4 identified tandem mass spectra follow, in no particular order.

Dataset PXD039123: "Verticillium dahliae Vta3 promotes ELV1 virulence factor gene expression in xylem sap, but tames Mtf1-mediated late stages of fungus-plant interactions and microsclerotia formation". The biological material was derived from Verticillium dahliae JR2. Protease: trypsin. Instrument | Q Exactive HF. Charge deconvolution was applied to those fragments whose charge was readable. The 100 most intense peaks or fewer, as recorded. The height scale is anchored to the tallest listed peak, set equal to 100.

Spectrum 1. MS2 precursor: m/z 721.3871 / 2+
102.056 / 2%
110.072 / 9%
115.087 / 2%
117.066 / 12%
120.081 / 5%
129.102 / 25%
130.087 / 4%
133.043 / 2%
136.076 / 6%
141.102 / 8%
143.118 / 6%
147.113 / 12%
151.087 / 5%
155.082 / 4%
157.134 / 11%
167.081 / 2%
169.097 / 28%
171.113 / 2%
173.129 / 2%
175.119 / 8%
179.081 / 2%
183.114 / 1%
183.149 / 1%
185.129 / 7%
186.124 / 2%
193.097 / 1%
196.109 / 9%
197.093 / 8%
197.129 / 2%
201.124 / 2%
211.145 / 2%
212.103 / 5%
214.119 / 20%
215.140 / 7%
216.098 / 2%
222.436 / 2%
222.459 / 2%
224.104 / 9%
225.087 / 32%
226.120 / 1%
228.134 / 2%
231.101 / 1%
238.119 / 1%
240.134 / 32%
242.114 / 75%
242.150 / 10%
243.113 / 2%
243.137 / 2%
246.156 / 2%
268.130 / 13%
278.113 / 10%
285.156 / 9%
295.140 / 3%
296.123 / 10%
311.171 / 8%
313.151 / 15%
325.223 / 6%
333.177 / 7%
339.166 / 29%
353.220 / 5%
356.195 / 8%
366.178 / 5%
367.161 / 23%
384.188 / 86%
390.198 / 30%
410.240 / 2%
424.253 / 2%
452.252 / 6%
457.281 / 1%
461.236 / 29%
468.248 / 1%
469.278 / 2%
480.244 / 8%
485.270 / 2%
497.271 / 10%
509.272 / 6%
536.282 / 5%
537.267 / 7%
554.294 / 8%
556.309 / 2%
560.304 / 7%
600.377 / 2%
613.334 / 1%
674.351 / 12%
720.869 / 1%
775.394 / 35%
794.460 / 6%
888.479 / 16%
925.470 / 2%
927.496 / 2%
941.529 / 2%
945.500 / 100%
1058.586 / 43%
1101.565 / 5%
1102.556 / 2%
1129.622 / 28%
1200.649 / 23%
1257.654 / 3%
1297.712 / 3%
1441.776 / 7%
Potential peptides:
1. AIGVC[Carbamidomethyl]FGHQIIAR (0.90)
Molecular formula: C64H104N20O16S
Neutral mass: 1440.760 Da
Marked peaks: 110.072 immonium H, 120.081 immonium F, 133.043 immonium C(cam), 157.134 a_2, 175.119 y_1, 185.129 b_2, 242.150 b_3, 246.156 y_2, 600.377 y_5, 794.460 y_7, 941.529 y_8, 1101.565 y_9, 1257.654 y_11, 1441.776 precursor

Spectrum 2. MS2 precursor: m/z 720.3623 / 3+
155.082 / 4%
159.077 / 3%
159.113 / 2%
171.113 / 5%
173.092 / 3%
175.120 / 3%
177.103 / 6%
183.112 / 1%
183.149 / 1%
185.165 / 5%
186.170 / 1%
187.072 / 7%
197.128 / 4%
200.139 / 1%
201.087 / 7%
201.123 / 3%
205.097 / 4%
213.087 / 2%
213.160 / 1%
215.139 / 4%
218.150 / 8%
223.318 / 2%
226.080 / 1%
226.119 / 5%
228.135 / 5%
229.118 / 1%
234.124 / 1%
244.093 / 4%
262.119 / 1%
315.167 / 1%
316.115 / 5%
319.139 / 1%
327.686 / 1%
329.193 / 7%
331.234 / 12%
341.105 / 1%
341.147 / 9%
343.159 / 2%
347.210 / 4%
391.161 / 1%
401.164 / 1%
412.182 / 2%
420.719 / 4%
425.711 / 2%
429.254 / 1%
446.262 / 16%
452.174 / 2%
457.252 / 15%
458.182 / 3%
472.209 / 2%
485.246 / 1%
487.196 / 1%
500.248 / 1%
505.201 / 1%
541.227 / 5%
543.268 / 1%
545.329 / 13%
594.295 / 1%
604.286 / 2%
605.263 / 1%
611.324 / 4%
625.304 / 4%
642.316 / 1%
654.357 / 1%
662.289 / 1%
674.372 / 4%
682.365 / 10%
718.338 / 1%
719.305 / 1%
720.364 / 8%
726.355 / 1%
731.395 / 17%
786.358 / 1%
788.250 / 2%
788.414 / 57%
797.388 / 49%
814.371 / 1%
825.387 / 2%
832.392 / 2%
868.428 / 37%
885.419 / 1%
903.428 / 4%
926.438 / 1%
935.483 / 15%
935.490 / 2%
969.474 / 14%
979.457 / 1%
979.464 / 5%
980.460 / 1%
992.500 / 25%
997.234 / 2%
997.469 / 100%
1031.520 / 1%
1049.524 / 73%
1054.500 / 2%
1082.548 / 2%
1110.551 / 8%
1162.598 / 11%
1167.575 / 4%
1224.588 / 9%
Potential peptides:
1. ATRQPGADAEIGGFGGEVDLAK (0.99)
Molecular formula: C92H147N27O33
Protein's organism: Verticillium dahliae
Neutral mass: 2158.065 Da
Marked peaks: 155.082 b_2-18, 159.077 internal AD-28, 171.113 internal IG, 173.092 b_2, 177.103 internal GF-28, 187.072 internal AD, 200.139 y_2-18, 201.087 internal AE, 201.123 y_2-17, 205.097 internal GF, 218.150 y_2, 226.119 internal QP, 228.135 internal IGG, 229.118 internal EV, 244.093 internal GAD, 262.119 internal GGF, 316.115 internal DAE, 319.139 internal GGFG, 329.193 b_3, 331.234 y_3, 341.147 internal PGAD, 343.159 internal GGEV, 391.161 internal FGGE, 401.164 internal GEVD, 412.182 internal PGADA, 425.711 b_9-18(2+), 429.254 a_4, 446.262 y_4, 457.252 b_4, 541.227 internal PGADAE, 545.329 y_5, 594.295 b_6-17, 604.286 b_13-17(2+), 611.324 b_6, 674.372 y_6, 682.365 b_7, 720.364 precursor(3+), 731.395 y_7, 788.414 y_8, 797.388 b_8, 868.428 b_9, 935.483 y_9, 969.474 a_10, 979.457 b_10-18, 980.460 b_10-18 13C, 992.500 y_10, 997.469 b_10, 1031.520 y_11-18, 1049.524 y_11, 1110.551 b_11, 1162.598 y_12, 1167.575 b_12, 1224.588 b_13

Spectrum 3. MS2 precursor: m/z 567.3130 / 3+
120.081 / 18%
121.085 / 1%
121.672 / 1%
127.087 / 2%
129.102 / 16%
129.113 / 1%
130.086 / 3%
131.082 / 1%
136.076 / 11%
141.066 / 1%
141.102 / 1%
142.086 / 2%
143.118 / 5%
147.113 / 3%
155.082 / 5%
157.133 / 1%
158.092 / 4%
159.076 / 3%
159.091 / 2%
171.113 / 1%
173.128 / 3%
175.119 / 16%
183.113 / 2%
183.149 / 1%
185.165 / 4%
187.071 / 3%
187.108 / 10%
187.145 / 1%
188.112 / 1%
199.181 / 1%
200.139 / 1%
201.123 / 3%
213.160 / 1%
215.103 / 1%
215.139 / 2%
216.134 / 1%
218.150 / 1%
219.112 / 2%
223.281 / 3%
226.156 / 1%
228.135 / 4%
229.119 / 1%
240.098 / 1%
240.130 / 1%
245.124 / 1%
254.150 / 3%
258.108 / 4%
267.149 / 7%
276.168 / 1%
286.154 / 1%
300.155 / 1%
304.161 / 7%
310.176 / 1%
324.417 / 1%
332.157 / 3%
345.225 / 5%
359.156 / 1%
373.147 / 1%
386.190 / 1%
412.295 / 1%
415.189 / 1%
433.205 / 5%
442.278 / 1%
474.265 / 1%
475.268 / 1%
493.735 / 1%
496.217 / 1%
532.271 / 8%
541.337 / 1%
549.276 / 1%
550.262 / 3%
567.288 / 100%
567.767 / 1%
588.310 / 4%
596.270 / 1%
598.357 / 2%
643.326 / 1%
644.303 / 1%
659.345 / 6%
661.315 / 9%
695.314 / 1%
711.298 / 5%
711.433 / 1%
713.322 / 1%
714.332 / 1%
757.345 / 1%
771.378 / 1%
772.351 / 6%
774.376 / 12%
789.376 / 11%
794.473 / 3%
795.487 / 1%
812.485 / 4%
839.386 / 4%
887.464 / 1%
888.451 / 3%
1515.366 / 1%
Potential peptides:
1. KAVLEGLTVQEVEER (0.99)
Molecular formula: C73H126N20O26
Neutral mass: 1698.917 Da
Marked peaks: 129.113 immonium R, 141.102 b_3-18(2+), 158.092 y_1-17, 175.119 y_1, 183.113 b_2-17, 200.139 b_2, 286.154 y_2-18, 300.155 internal LEG, 304.161 y_2, 386.190 y_6-18(2+), 412.295 b_4, 415.189 y_3-18, 433.205 y_3, 532.271 y_4, 541.337 b_5, 598.357 b_6, 661.315 y_5, 711.433 b_7, 771.378 y_6-18, 772.351 y_6-17, 789.376 y_6, 794.473 b_8-18, 812.485 b_8, 888.451 y_7

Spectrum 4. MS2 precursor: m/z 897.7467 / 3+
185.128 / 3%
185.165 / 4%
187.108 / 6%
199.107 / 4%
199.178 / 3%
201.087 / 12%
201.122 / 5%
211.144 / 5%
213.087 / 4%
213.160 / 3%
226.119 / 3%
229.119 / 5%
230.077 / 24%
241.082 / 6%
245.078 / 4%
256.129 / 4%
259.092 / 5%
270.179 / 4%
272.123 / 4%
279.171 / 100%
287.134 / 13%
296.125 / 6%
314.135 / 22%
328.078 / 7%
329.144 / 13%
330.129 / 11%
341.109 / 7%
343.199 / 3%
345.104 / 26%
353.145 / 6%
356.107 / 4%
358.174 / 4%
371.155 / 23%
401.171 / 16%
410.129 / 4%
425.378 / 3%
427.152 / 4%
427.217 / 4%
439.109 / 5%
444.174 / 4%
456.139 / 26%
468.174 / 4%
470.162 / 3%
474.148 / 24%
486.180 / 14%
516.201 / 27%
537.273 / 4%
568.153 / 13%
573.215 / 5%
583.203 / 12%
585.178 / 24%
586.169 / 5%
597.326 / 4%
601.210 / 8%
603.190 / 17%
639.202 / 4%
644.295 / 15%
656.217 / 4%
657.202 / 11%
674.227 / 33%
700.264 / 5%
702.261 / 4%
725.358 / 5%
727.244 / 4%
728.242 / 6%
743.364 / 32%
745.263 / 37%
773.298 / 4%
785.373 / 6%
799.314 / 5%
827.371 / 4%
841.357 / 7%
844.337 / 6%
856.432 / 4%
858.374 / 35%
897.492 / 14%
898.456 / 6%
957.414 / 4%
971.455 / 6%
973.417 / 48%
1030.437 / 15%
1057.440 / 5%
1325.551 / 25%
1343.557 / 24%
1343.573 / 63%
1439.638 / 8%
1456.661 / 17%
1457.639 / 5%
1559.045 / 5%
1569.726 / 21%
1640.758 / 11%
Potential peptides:
1. TGQNDKVDDGPTDLLAAEEDNDVIF (0.99)
Molecular formula: C113H175N29O47
Protein's organism: Verticillium dahliae
Neutral mass: 2690.218 Da
Marked peaks: 185.128 internal LA, 185.165 internal VI-28, 199.107 internal PT, 201.087 internal AE, 201.122 internal DL-28, 213.160 internal VI, 229.119 internal DL, 230.077 internal ND, 241.082 internal EE-18, 245.078 internal ED, 256.129 internal GPT, 259.092 internal EE, 272.123 internal AAE, 279.171 y_2, 287.134 b_3, 314.135 b_6-17(2+), 329.144 internal NDV, 330.129 internal VDD, 345.104 internal DND, 371.155 internal DGPT, 401.171 b_4, 427.217 internal PTDL, 444.174 internal DNDV, 516.201 b_5, 644.295 b_6, 725.358 b_7-18, 743.364 b_7, 785.373 b_15(2+), 841.357 b_8-17, 858.374 b_8, 973.417 b_9, 1030.437 b_10, 1325.551 b_13-18, 1343.573 b_13, 1439.638 b_14-17, 1456.661 b_14, 1569.726 b_15, 1640.758 b_16